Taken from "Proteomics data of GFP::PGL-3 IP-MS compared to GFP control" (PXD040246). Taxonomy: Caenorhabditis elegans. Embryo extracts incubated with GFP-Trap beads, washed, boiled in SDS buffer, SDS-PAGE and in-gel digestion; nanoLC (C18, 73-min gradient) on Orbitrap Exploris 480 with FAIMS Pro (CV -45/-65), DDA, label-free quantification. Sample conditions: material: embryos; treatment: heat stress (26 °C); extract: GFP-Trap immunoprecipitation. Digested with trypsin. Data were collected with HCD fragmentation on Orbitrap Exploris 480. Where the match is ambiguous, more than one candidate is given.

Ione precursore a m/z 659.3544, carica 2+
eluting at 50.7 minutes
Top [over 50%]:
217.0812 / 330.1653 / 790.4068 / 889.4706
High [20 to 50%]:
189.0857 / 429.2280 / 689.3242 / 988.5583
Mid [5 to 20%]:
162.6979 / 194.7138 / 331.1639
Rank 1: SELVVPNLDGFK
How sure: highly likely, 90%
Could also be: none in contention
Chemical formula: C60H96N14O19
Monoisotopic mass: 1316.6976 Da
Precursor mass error: -2.6 ppm
Intensity explained: 81%
Bonds covered: 4 of 11
Protein: Large ribosomal subunit protein mL41 (mrpl-41, P90993)
Location: 95-106
Identified fragments: 790.41 = y7, 217.08 = b2, 889.47 = y8, 330.17 = b3, 189.09 = a2, 988.56 = y9, 429.23 = b4